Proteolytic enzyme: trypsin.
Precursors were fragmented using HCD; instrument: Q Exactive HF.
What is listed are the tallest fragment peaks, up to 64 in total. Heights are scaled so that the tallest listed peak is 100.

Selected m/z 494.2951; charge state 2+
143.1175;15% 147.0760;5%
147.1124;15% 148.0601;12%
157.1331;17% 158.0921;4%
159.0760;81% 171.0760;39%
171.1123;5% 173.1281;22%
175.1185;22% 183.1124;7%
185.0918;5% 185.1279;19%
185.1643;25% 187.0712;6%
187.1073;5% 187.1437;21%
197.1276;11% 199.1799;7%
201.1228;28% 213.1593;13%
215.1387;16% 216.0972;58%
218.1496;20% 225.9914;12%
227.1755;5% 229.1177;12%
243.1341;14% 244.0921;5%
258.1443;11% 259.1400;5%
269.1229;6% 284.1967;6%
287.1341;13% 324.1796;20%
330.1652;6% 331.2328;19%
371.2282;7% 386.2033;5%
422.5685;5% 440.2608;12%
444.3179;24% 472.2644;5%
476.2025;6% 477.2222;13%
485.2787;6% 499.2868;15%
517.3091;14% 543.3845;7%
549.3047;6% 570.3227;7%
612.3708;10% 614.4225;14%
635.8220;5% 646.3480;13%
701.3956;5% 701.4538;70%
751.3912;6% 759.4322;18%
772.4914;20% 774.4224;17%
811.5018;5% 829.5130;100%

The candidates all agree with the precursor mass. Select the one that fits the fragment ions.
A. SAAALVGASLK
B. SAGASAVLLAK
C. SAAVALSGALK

Option B.

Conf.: high
What each peak is: 147.1124 y1+, 218.1496 y2+, 331.2328 y3+, 444.3179 y4+, 543.3845 y5+, 614.4225 y6+, 701.4538 y7+, 772.4914 y8+, 829.5130 y9+, 159.0760 b2+, 216.0972 b3+, 287.1341 b4+, 201.1228 y2-NH3+, 811.5018 y9-H2O+, 269.1229 b4-H2O+, 259.1400 a4+, 143.1175 int AV-CO, 157.1331 int LA-CO, 171.1123 int AV, 185.1279 int LA, 185.1643 int VL-CO, 199.1799 int LL-CO, 213.1593 int VL, 227.1755 int LL, 258.1443 int SAV, 284.1967 int AVL, 371.2282 int SAVL